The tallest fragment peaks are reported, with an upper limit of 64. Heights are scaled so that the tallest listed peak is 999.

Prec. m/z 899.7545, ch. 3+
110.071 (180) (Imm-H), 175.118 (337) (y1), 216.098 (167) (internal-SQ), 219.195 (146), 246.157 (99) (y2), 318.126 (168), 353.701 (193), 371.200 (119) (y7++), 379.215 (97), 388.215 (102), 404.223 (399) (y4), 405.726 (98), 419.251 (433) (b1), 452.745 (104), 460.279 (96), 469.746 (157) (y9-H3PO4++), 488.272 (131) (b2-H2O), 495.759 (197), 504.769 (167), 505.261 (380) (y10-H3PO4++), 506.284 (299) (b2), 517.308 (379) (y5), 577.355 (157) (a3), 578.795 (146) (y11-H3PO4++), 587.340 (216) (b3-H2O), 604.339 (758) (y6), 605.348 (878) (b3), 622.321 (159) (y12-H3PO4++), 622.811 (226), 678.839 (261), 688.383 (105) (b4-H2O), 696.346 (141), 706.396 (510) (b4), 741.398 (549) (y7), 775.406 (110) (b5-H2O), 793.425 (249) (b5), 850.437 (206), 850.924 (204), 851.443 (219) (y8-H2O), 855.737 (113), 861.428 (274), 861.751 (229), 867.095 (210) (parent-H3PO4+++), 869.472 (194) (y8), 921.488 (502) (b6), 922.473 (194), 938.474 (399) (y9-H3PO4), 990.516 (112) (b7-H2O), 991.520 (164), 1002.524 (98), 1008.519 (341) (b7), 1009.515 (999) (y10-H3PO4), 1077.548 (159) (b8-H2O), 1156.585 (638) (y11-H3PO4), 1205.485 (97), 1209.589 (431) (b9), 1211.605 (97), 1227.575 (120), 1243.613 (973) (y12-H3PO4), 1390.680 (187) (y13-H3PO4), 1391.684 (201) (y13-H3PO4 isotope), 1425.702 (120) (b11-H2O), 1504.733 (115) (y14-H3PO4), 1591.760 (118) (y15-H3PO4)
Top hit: [iTRAQ8plex]-NSVTSQSSNFSFAS[Phospho]QHSLASAR (0.99)
PTMs: an iTRAQ 8-plex tag on the N-terminus and phosphorylation on S14
Formula: C103[13C]7H174N34[15N]O42P
Calculated mass: 2696.2498 Da
Precursor mass error: -3.0 ppm
Cleavages seen: 15 of 21
Order taken from the database: S8-N9, F10-S14, A19-S20

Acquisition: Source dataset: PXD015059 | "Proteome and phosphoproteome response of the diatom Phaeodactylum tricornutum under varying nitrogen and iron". The sample was taken from Phaeodactylum tricornutum. The sample: material: cells; fraction: fraction 2. MS used: LTQ Orbitrap Velos.